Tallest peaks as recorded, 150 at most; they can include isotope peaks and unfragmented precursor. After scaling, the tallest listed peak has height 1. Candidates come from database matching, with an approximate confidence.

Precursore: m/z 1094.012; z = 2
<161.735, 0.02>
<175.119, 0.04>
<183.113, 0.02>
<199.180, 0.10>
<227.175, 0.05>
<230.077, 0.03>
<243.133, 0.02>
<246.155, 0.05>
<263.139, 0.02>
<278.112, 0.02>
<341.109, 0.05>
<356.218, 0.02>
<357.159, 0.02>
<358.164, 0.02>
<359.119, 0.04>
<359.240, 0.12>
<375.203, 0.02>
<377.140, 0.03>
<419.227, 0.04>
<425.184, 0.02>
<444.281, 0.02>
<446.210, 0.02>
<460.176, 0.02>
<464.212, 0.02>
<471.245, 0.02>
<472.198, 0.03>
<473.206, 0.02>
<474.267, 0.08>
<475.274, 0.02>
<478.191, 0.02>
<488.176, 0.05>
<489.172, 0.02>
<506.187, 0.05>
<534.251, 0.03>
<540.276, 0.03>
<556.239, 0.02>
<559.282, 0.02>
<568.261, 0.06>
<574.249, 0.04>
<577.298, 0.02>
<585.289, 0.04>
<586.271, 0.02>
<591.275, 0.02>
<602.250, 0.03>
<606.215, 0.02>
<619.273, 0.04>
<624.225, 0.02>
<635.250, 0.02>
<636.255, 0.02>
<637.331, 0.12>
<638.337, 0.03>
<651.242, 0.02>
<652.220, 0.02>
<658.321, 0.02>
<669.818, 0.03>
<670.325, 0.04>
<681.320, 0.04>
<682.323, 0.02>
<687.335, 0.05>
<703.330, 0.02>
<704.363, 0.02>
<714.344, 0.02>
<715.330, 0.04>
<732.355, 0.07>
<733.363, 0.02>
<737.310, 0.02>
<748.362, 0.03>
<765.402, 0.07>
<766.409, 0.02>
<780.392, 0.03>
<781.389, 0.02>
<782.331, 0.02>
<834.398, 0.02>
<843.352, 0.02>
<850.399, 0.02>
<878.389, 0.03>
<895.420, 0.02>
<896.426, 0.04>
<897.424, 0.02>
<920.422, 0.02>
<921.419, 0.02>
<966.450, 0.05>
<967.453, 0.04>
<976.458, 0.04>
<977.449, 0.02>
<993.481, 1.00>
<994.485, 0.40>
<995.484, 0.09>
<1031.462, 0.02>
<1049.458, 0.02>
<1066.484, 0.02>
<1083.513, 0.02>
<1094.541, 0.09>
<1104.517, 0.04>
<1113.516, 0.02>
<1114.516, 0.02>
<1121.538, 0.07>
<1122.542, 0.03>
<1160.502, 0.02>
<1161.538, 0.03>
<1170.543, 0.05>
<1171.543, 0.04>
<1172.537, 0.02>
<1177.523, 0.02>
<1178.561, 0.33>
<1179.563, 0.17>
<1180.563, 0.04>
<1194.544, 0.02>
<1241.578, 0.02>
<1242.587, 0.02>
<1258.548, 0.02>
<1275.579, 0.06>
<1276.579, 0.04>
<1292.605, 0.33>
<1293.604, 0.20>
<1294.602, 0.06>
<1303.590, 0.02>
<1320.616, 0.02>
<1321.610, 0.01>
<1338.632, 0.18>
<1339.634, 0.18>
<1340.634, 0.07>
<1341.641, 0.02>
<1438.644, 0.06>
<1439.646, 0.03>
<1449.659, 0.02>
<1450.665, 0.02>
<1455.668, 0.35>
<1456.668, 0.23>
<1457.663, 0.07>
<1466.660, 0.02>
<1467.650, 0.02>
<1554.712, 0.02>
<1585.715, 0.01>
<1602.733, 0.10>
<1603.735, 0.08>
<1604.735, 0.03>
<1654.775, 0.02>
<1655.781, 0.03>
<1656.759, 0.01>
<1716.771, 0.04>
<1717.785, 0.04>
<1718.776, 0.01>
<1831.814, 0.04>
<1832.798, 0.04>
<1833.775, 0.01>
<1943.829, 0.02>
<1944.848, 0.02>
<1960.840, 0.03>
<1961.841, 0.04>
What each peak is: 175.119 [y1 +R] | 246.155 [y2 +A] | 359.240 [y3 +I] | 474.267 [y4 +D] | 637.331 [y5 +Y] | 896.426 [y7 +MQ] | 993.481 [y8 +P] | 1121.538 [y9 +Q] | 1178.561 [y10 +G] | 1292.605 [y11 +N] | 1455.668 [y12 +Y] | 1602.733 [y13 +F] | 1716.771 [y14 +N] | 1831.814 [y15 +D] | 1960.840 [y16 +E] | 227.175 [b2 +LI] | 356.218 [b3 +E] | 471.245 [b4 +D] | 585.289 [b5 +N] | 732.355 [b6 +F] | 895.420 [b7 +Y] | 1066.484 [b9 +NG] | 1194.544 [b10 +Q] | 748.362 [y6-NH3] | 976.458 [y8-NH3] | 1104.517 [y9-NH3] | 1161.538 [y10-NH3] | 1275.579 [y11-NH3] | 1438.644 [y12-NH3] | 1585.715 [y13-NH3] | 1943.829 [y16-NH3] | 568.261 [b5-NH3] | 714.344 [b6-H2O] | 715.330 [b6-NH3] | 878.389 [b7-NH3] | 1049.458 [b9-NH3] | 1177.523 [b10-NH3] | 199.180 [a2] | 704.363 [a6] | 230.077 [DN internal] | 243.133 [IE internal] | 278.112 [YN internal] | 341.109 [EDN-H2O internal] | 357.159 [QPM internal] | 359.119 [EDN internal] | 425.184 [NFY internal] | 506.187 [EDNF internal] | 635.250 [PMQYD internal] | 475.274 [y4 13C] | 636.255 [PMQYD internal 13C] | 638.337 [y5 13C] | 733.363 [b6 13C] | 897.424 [y7 13C] | 994.485 [y8 13C] | 995.484 [y8 13C2] | 1122.542 [y9 13C] | 1179.563 [y10 13C] | 1180.563 [y10 13C2] | 1276.579 [y11-NH3 13C] | 1293.604 [y11 13C] | 1294.602 [y11 13C2] | 1439.646 [y12-NH3 13C] | 1456.668 [y12 13C] | 1457.663 [y12 13C2] | 1603.735 [y13 13C] | 1604.735 [y13 13C2] | 1717.785 [y14 13C] | 1718.776 [y14 13C2] | 1944.848 [y16-NH3 13C] | 1961.841 [y16 13C]
Ranked matches: {"LIEDNFYNGQPMQYDIAR": 0.99}
PTMs: none
Elemental formula: C97H143N25O31S
Monoisotopic mass: 2186.0103 Da
Backbone bonds with an ion: 15 of 17
Protein match: Beta-galactosidase (PBR_1041, D8DSW0)
Position in protein: 635-652
Measured neutral mass: 2186.009 Da

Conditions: organism=Segatella baroniae B14. Sample details: strain: B14; material: cells; medium: M2-B. Protease used: trypsin. Fragmentation by HCD; spectra measured on Q Exactive HF.